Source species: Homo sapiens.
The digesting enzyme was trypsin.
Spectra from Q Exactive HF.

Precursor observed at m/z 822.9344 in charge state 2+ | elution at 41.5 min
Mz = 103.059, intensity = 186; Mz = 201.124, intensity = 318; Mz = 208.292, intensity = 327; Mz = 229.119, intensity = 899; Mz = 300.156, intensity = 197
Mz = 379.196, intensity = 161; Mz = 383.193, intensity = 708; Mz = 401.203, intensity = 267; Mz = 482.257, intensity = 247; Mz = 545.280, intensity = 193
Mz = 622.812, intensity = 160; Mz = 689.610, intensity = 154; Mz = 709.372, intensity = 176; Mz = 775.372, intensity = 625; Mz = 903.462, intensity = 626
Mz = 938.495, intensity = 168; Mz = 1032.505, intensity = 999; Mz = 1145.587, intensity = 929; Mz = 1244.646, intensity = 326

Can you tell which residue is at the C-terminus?
R, that is, arginine.

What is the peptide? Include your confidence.
VEATVIEKTESWPR, probability 99%

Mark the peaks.
201.12 [a2]; 229.12 [b2]; 300.16 [b3]; 383.19 [b4-H2O]; 401.20 [b4]; 482.26 [b5-H2O]; 545.28 [y4]; 775.37 [y6]; 903.46 [y7]; 1032.51 [y8]; 1145.59 [y9]; 1244.65 [y10]

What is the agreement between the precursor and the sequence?
+1.4 ppm, based on a calculated m/z of 822.9332.

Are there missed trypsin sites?
Yes; the enzyme missed 1, after K8.

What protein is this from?
Large ribosomal subunit protein bL21m (MRPL21, Q7Z2W9), residues 156 to 169.

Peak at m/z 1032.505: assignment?
The peak at m/z 1032.505 is the ion y8, which here means the last 8 residues (EKTESWPR), charge 1+.